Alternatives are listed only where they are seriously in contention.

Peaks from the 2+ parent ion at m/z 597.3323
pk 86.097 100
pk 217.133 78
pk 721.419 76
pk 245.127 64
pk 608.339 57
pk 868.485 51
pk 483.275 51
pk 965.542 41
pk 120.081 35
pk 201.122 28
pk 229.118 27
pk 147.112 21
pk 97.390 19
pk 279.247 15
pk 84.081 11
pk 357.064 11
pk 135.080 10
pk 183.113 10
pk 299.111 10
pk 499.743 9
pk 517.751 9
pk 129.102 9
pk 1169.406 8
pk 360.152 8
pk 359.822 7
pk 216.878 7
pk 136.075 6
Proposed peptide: IDPFISFNLK
Posterior probability: 0.99
Mass error: +0.7 ppm
Bonds covered: 5 of 9
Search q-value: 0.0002
Source protein: Membrane protein PTM1 (PTM1, P32857)
Identified fragments: 84.08 imm(K-NH3) | 86.10 imm(L/I) | 120.08 imm(F) | 129.10 y1-H2O | 147.11 y1 | 201.12 a2 | 217.13 PF-CO internal | 229.12 b2 | 245.13 PF internal | 360.15 DPF internal | 483.28 y8²⁺ | 608.34 y5 | 721.42 y6 | 868.49 y7 | 965.54 y8

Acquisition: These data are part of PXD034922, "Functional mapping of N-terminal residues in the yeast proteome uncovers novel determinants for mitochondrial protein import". Derived from Saccharomyces cerevisiae. Proteins were cut into peptides with trypsin. Data were collected with HCD fragmentation on Q Exactive.